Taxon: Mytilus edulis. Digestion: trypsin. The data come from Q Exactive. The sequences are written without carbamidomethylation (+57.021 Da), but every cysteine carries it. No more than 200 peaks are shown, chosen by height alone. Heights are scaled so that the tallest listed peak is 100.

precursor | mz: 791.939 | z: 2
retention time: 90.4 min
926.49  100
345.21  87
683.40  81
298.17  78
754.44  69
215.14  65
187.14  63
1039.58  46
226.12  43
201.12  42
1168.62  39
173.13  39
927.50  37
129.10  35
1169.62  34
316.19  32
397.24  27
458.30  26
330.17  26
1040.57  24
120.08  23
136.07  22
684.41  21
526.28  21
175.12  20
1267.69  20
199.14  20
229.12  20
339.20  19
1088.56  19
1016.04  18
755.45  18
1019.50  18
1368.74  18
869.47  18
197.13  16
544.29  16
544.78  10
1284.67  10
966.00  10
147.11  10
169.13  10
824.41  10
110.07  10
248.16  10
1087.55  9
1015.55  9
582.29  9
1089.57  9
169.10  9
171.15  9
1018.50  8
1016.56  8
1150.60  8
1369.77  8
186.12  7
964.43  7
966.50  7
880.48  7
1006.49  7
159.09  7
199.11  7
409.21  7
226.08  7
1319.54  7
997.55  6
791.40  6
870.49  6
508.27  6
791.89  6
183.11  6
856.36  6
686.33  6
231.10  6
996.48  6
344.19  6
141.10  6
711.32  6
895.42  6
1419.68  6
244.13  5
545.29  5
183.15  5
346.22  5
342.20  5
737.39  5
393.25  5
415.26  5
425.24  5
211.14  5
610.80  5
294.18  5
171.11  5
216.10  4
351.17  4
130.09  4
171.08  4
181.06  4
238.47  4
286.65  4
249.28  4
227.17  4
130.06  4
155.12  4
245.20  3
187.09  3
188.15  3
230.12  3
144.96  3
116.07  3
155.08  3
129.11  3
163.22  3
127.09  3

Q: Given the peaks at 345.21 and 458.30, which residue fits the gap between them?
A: A gap of 113.09 fits leucine or isoleucine (L/I), residue mass 113.08.

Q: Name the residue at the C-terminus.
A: Residue: lysine (K).

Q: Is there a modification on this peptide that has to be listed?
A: No reportable modification.

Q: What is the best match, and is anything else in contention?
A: TLTVEIGDAPQLPTK
Match probability: 99%

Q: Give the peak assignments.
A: 147.11 y1; 248.16 y2; 345.21 y3; 458.30 y4; 683.40 y6; 754.44 y7; 869.47 y8; 926.49 y9; 1039.58 y10; 1168.62 y11; 1267.69 y12; 1368.74 y13; 215.14 b2; 316.19 b3; 415.26 b4; 544.29 b5; 129.10 y1-H2O; 130.09 y1-NH3; 1150.60 y11-H2O; 197.13 b2-H2O; 298.17 b3-H2O; 397.24 b4-H2O; 526.28 b5-H2O; 187.14 a2; 141.10 internal-AP-CO; 169.10 internal-AP; 171.11 internal-IG; 173.13 internal-TV-CO; 183.11 internal-TV-H2O; 183.15 internal-LP-CO; 199.11 internal-PT; 201.12 internal-TV; 211.14 internal-LP; 226.12 internal-PQ; 229.12 internal-VE; 330.17 internal-TVE; 339.20 internal-PQL; 342.20 internal-VEI; 188.15 a2 iso1; 346.22 y3 iso1; 684.41 y6 iso1; 755.45 y7 iso1; 927.50 y9 iso1; 1040.57 y10 iso1; 1169.62 y11 iso1

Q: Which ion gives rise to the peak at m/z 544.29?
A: m/z 544.29 is assigned as b5, that is, the first 5 residues (TLTVE), charge 1+.

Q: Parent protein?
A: RASA1 (MEDL_58062, A0A8S3UQZ3), residues 452 to 466.

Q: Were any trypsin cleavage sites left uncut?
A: None were missed.